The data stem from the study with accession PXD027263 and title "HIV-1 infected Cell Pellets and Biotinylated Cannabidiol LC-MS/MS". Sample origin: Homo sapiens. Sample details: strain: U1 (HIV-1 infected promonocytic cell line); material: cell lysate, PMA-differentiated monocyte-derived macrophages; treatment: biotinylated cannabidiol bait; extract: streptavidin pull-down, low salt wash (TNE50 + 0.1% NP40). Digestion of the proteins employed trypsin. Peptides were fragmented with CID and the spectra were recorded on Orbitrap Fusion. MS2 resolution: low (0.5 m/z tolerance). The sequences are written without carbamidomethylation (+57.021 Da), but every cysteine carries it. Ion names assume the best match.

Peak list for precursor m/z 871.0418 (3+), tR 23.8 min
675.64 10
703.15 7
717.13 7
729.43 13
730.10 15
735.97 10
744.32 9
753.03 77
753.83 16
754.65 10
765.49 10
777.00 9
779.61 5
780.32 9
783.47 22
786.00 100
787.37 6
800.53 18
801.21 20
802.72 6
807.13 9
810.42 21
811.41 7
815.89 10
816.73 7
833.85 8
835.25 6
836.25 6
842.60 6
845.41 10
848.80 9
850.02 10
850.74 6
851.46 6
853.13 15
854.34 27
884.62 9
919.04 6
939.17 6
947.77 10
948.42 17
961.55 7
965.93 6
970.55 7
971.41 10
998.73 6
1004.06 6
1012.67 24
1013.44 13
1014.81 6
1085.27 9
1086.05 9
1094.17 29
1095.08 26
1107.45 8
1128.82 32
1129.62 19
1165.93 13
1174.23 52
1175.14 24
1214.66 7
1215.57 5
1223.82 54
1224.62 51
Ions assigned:
* 753.03 = b13^2+
* 1223.82 = b20^2+
* 1174.23 = b19^2+
* 1094.17 = b18^2+
* 1012.67 = b17^2+
* 810.42 = b14^2+
* 845.41 = y6
* 947.77 = b16^2+
* 1107.45 = y8
* 961.55 = y15^2+
Candidates:
1. LM[Oxidation]SNLDSNRDNEVDFQEYCVF - 0.99
Modified residues: oxidation on M2 | Chemical formula: C110H163N29O41S2 | Calculated mass: 2610.1003 Da | Precursor mass error: +1.3 ppm | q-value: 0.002 | Protein match: Protein S100-A4 (S100A4, P26447) | Protein positions: 58-78 | Taxon: Homo sapiens | Observed mass: 2610.104 Da